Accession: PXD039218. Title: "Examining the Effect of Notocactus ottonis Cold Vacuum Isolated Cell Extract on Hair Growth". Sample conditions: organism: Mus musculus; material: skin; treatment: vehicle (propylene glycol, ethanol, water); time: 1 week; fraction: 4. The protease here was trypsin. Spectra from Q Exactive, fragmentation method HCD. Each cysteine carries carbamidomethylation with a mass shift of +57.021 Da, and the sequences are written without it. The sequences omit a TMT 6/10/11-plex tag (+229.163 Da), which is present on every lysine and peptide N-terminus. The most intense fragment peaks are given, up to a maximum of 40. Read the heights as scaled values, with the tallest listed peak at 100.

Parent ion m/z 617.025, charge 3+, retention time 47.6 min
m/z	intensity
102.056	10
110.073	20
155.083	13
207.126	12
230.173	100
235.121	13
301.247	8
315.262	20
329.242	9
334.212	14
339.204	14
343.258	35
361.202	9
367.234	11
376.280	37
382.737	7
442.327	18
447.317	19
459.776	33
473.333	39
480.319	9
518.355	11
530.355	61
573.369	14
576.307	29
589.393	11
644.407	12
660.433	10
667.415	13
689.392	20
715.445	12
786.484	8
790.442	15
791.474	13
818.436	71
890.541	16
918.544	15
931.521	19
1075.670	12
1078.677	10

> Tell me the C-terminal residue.
Lysine, K.

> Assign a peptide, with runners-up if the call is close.
VSCLEIPGPHGPK (secure, 99%)

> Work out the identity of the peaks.
102.056 E immonium, 110.073 H immonium, 155.083 int. PG, 207.126 int. PH-CO, 230.173 whole tag, 235.121 int. PH, 301.247 a1, 329.242 b1, 334.212 y4^2, 376.280 y1, 382.737 y5^2, 459.776 y7^2, 473.333 y2, 530.355 y3, 576.307 b3, 667.415 y4, 689.392 b4, 790.442 a5, 818.436 b5, 918.544 y7, 931.521 b6
Probable second peptide in the scan: IVMAAAAK, 2+, precursor 616.90. Ions: 442.327 b2, 447.317 y2, 518.355 y3, 573.369 b3, 589.393 y4, 644.407 b4, 660.433 y5, 715.445 b5, 786.484 b6, 791.474 y6, 890.541 y7